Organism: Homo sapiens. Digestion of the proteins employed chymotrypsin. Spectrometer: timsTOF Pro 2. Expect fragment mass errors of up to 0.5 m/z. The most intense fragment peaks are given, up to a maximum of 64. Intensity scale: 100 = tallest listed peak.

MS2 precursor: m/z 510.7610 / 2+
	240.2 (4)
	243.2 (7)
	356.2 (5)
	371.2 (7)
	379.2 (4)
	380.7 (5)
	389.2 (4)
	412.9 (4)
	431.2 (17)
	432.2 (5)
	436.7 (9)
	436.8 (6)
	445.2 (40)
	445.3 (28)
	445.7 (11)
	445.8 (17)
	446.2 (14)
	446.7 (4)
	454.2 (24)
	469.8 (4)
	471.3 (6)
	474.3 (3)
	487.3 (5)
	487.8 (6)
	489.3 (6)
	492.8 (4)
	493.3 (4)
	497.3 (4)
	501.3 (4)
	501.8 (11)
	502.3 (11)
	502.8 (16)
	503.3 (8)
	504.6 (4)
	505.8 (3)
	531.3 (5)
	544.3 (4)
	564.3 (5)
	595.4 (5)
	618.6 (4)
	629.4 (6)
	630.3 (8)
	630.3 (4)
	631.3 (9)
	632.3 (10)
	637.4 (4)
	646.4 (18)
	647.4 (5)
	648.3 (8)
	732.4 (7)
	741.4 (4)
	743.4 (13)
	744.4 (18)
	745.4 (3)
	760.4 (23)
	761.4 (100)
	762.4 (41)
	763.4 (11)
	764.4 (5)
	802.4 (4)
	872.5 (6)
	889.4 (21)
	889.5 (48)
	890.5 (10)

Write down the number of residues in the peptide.
Peptide length = 8 residues.

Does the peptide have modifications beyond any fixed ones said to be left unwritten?
None to report.

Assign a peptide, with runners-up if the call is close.
* MKDRTQEL | 99%

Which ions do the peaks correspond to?
| m/z | ion |
|---|---|
| 371.2 | y3-H2O |
| 389.2 | y3 |
| 445.2 | y7++ or b7++ |
| 501.8 | parent-H2O++ |
| 531.3 | b4 |
| 629.4 | y5-NH3 |
| 632.3 | b5 |
| 646.4 | y5 |
| 647.4 | y5 isotope |
| 732.4 | a6 |
| 743.4 | b6-NH3 or y6-H2O |
| 744.4 | y6-NH3 |
| 745.4 | y6-NH3 isotope |
| 760.4 | b6 |
| 761.4 | y6 |
| 762.4 | y6 isotope |
| 889.5 | y7 |
| 890.5 | y7 isotope |

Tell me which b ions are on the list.
b4, b5 and b6.

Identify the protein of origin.
Syntaxin-1A (STX1A, Q16623), residues 1 to 8; the same sequence is also encoded elsewhere (other genes: 1).